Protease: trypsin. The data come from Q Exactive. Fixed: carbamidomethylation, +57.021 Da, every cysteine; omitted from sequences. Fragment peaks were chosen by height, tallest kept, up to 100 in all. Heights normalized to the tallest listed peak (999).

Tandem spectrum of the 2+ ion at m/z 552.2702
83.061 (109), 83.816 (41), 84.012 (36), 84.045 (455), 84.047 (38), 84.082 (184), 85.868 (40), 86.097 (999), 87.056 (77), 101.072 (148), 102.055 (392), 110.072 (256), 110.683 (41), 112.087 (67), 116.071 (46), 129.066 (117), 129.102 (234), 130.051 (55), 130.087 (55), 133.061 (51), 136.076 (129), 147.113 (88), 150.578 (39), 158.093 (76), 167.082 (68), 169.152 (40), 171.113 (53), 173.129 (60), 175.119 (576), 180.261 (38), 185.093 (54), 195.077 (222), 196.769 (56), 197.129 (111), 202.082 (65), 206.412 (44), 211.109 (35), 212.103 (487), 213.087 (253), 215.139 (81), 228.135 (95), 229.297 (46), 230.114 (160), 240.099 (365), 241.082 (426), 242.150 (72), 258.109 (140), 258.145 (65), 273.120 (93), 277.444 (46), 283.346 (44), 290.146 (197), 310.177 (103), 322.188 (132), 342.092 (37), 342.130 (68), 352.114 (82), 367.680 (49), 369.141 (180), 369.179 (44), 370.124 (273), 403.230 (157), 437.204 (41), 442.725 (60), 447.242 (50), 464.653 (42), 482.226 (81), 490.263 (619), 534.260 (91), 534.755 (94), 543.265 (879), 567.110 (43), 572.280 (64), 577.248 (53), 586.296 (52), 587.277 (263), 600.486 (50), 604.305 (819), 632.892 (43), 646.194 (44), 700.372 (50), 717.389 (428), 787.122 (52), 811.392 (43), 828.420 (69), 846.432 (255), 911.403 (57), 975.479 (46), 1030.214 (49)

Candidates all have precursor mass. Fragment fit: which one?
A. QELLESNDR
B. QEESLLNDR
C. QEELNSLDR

QEELNSLDR, choice C. b and y ions matched to peaks: 5 for A, 7 for B and 9 for C.

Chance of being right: 99%
Assigned peaks: 84.05 [immonium E-H2O], 86.10 [immonium L/I], 87.06 [immonium N], 101.07 [a1], 102.06 [immonium E], 112.09 [immonium R-NH3], 158.09 [y1-NH3], 175.12 [y1], 202.08 [int NS], 228.14 [int LN], 230.11 [a2], 240.10 [b2-H2O], 241.08 [b2-NH3], 258.11 [b2], 273.12 [y2-NH3], 290.15 [y2], 369.14 [b3-H2O], 370.12 [b3-NH3], 403.23 [y3], 482.23 [b4-H2O], 490.26 [y4], 543.27 [p-H2O++], 586.30 [y5-H2O], 587.28 [y5-NH3], 604.31 [y5], 717.39 [y6], 828.42 [y7-H2O], 846.43 [y7], 911.40 [b8-H2O], 975.48 [y8]